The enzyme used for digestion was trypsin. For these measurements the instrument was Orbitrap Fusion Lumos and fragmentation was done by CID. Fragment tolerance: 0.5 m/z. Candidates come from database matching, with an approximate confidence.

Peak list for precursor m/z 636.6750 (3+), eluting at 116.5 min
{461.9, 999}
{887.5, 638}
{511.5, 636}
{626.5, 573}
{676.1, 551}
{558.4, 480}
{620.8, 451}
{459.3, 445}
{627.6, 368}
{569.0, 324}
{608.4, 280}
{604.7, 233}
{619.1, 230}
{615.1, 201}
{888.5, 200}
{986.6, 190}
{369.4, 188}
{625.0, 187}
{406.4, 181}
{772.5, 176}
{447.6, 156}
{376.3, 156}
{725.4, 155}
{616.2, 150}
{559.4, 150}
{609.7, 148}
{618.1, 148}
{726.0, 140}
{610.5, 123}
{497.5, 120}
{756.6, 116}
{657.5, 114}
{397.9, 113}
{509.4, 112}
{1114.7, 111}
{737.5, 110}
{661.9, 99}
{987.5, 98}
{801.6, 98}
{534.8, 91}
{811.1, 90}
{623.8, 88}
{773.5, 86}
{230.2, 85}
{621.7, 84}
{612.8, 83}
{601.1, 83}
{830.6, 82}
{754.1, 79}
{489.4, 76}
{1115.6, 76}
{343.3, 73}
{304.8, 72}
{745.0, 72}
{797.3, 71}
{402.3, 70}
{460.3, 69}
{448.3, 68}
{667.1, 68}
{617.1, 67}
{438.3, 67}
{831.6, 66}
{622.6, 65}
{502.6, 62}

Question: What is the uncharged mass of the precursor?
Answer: Multiplying (m/z − 1.00728) by 3 gives a neutral mass of 1907.003 Da.

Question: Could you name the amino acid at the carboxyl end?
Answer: Arginine (R)

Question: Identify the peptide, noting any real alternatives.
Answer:
* (tmt)-AHAVEGQVDDVVGNLR: 0.99

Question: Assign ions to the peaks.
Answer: 230.2 (y4^2+) | 304.8 (b4^2+) | 369.4 (b5^2+) | 397.9 (b6^2+) | 402.3 (y3) | 438.3 (b2) | 459.3 (y4) | 460.3 (y4 13C) | 461.9 (b7^2+) | 509.4 (b3) | 511.5 (b8^2+) | 558.4 (y5) | 559.4 (y5 13C) | 569.0 (b9^2+) | 608.4 (b4) | 626.5 (b10^2+) | 657.5 (y6) | 667.1 (b11-H2O^2+) | 676.1 (b11^2+) | 725.4 (b12^2+) | 737.5 (b5) | 745.0 (b13-H2O^2+) | 754.1 (b13^2+) | 772.5 (y7) | 773.5 (y7 13C) | 811.1 (b14^2+) | 887.5 (y8) | 888.5 (y8 13C) | 986.6 (y9) | 987.5 (y9 13C) | 1114.7 (y10) | 1115.6 (y10 13C)